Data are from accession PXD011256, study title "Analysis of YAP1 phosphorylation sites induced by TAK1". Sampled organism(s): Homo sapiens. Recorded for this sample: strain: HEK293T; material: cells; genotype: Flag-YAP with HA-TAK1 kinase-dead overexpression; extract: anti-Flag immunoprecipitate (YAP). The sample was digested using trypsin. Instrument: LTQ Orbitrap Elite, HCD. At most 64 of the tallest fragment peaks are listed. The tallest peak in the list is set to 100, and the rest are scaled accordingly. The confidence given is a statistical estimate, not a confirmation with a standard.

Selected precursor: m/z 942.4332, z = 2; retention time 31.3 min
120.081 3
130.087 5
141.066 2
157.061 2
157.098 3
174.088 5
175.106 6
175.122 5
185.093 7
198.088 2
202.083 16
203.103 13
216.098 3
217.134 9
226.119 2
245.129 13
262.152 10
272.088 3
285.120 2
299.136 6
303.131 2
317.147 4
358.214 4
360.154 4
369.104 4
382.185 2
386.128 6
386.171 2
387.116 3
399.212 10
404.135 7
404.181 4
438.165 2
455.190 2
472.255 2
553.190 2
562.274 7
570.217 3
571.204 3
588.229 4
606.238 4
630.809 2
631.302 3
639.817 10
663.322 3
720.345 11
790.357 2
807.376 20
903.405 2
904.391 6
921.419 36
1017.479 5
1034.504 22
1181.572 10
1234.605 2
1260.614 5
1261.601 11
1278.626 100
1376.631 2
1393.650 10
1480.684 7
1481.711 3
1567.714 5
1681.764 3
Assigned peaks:
- imm F, 120.081
- int NS-CO, 174.088
- a2, 175.106
- y1, 175.122
- b2-H2O, 185.093
- int TN-H2O, 198.088
- int NS, 202.083
- b2, 203.103
- int TN, 216.098
- int PF-CO, 217.134
- int PF, 245.129
- y2, 262.152
- int TNS-H2O, 285.120
- b3-H2O, 299.136
- int TNS, 303.131
- b3, 317.147
- int PFL, 358.214
- int DPF, 360.154
- y3-NH3, 382.185
- b4-H2O, 386.171
- y3, 399.212
- b4, 404.181
- int PFLN, 472.255
- y4, 562.274
- b6-H2O, 588.229
- b6, 606.238
- y11-H2O++, 630.809
- y11-NH3++, 631.302
- y11++, 639.817
- y5, 663.322
- y6, 720.345
- y7-NH3, 790.357
- y7, 807.376
- y8-H2O, 903.405
- y8-NH3, 904.391
- y8, 921.419
- y9-NH3, 1017.479
- y9, 1034.504
- y10, 1181.572
- y11-H2O, 1260.614
- y11-NH3, 1261.601
- y11, 1278.626
- y12-NH3, 1376.631
- y12, 1393.650
- y13, 1480.684
- y14, 1567.714
- y15, 1681.764
Possible peptides:
* TTNSSDPFLNSGTYHSR (99%)
Formula: C79H118N24O30; Calculated mass: 1882.8446 Da; Precursor error: +3.9 ppm; Explained intensity: 88%; Protein: Transcriptional coactivator YAP1 (YAP1, P46937); Protein's organism: Homo sapiens; Observed mass: 1882.852 Da